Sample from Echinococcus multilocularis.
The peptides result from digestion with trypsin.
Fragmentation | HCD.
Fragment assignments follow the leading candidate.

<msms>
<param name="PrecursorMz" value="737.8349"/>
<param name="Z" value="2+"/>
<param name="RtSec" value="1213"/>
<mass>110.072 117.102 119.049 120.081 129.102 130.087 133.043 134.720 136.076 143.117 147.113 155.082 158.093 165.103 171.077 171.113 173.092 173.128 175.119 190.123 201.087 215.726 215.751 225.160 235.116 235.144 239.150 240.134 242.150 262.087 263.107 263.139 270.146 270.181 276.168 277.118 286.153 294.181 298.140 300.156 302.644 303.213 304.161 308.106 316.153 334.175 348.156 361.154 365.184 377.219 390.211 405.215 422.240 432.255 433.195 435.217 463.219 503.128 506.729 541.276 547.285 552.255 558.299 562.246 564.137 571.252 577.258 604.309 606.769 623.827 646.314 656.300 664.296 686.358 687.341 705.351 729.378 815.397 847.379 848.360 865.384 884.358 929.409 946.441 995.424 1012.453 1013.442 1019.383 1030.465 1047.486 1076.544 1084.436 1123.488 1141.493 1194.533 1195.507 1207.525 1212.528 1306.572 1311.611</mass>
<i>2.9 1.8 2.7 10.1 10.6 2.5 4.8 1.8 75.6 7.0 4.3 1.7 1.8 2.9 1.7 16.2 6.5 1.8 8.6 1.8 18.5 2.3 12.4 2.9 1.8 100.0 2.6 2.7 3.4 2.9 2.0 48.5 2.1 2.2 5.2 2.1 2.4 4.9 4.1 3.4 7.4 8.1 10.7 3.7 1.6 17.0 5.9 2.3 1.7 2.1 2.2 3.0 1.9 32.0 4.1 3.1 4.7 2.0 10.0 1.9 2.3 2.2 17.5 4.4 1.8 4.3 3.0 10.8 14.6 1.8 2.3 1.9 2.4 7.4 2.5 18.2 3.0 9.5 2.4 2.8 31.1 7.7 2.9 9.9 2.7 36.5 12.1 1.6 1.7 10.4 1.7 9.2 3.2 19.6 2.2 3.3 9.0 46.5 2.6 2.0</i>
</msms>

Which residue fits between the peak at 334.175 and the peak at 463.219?
The gap comes to 129.044. The residue that fits is glutamate (E), residue mass 129.043.

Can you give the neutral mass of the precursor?
1473.655 Da; that is (m/z − 1.00728) times 2.

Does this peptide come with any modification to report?
Yes, the peptide carries carbamidomethylation on C6.

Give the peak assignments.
{"Imm-F": 120.081, "y_1-H2O": 129.102, "y_1-NH3": 130.087, "Imm-C(cam)": 133.043, "Imm-Y": 136.076, "internal VA-CO": 143.117, "y_1": 147.113, "internal VA": 171.113, "internal AE-CO": 173.092, "internal AE": 201.087, "a_2": 235.144, "internal C(+57.02)T": 262.087, "b_2": 263.139, "internal EF": 277.118, "internal ER": 286.153, "internal VAE": 300.156, "y_2": 303.213, "internal FC(+57.02)": 308.106, "b_3": 334.175, "internal AEF": 348.156, "y_3": 432.255, "y_7(2+)": 433.195, "b_4": 463.219, "y_8(2+)": 506.729, "y_4": 547.285, "y_9-H2O(2+)": 562.246, "y_9(2+)": 571.252, "y_5": 604.309, "y_10(2+)": 606.769, "y_11(2+)": 656.300, "y_6-H2O": 687.341, "y_6": 705.351, "y_7-H2O": 847.379, "y_7-NH3": 848.360, "y_7": 865.384, "y_8-NH3": 995.424, "y_8": 1012.453, "y_9-H2O": 1123.488, "y_9": 1141.493, "y_10-H2O": 1194.533, "y_10-NH3": 1195.507, "y_10": 1212.528, "y_11": 1311.611}

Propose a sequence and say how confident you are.
YVAEFC(+57.02)TGDERK
How sure: 99%